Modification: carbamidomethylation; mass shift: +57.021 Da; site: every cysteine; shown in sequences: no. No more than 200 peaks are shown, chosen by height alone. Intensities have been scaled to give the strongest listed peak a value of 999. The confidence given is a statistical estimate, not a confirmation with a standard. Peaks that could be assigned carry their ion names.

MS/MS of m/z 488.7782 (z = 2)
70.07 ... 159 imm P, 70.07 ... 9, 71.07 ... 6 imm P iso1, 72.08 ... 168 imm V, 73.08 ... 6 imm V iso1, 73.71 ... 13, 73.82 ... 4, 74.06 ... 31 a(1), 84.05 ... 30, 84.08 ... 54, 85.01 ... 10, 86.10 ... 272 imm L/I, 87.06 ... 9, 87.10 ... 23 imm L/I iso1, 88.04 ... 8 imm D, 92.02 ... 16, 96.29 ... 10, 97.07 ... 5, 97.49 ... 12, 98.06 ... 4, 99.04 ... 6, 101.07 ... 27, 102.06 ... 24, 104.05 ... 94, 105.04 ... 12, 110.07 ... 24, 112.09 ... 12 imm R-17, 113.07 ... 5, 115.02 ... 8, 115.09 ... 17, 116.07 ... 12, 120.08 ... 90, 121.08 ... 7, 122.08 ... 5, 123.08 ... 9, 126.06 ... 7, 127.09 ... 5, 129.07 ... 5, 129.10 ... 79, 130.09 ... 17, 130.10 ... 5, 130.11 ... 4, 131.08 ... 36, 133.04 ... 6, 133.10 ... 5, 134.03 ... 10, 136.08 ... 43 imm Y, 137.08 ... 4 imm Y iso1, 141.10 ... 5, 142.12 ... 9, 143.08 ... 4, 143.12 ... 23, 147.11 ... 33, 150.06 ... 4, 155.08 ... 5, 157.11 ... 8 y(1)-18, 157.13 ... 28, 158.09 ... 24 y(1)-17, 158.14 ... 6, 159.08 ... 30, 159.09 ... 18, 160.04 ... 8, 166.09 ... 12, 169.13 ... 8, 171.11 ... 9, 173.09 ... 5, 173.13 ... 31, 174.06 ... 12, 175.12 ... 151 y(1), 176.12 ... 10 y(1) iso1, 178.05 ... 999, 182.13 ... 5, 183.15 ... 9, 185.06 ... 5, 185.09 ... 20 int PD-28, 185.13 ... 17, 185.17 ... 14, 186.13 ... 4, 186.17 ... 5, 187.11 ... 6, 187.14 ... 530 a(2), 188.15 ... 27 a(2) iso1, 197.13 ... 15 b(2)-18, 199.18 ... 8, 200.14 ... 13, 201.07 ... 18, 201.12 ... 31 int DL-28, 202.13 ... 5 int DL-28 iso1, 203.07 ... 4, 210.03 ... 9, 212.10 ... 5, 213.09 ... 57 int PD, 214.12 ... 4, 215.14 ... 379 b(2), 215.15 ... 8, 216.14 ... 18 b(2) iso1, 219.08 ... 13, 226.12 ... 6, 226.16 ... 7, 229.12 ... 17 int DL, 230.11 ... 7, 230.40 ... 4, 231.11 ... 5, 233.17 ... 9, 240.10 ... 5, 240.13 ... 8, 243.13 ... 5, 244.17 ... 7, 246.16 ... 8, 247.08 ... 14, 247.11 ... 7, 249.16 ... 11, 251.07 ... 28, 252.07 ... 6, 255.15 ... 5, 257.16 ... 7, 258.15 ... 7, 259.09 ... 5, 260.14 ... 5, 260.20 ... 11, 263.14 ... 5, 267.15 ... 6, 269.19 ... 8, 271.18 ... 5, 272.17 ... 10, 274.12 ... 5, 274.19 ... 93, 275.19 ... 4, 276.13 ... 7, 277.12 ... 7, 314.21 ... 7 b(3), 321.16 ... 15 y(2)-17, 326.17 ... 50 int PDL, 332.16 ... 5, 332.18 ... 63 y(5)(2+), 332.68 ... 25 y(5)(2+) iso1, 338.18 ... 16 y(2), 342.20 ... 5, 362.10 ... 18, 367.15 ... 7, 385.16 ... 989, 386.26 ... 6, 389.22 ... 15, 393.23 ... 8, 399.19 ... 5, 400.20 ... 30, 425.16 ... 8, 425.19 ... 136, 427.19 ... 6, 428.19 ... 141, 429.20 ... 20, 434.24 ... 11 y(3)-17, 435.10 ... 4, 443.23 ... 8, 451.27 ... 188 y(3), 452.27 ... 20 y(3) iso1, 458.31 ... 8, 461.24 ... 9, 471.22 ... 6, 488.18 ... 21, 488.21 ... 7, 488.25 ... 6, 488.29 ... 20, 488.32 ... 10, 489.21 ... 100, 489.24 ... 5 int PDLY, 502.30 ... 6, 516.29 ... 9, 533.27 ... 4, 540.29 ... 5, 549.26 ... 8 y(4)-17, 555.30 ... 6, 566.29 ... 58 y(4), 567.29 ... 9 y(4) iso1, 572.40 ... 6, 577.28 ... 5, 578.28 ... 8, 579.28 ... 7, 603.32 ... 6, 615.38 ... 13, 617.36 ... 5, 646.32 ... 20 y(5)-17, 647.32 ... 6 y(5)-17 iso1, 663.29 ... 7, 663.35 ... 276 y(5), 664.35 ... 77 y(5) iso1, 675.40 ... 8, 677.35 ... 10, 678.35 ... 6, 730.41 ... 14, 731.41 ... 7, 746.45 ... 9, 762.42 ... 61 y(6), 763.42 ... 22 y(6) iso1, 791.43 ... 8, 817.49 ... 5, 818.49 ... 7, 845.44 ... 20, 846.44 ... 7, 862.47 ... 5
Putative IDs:
1. TLVPDLYR (99%)
Modified residues: none
Precursor error: +3.0 ppm
Intensity explained: 41%
Cleavages seen: 6 of 7
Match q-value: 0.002

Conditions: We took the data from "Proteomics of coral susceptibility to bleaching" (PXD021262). Recorded for this sample: organism: Montipora capitata; material: coral tissue and skeletal matrix. Digestion was done with trypsin. Precursors were fragmented using HCD; instrument: Q Exactive.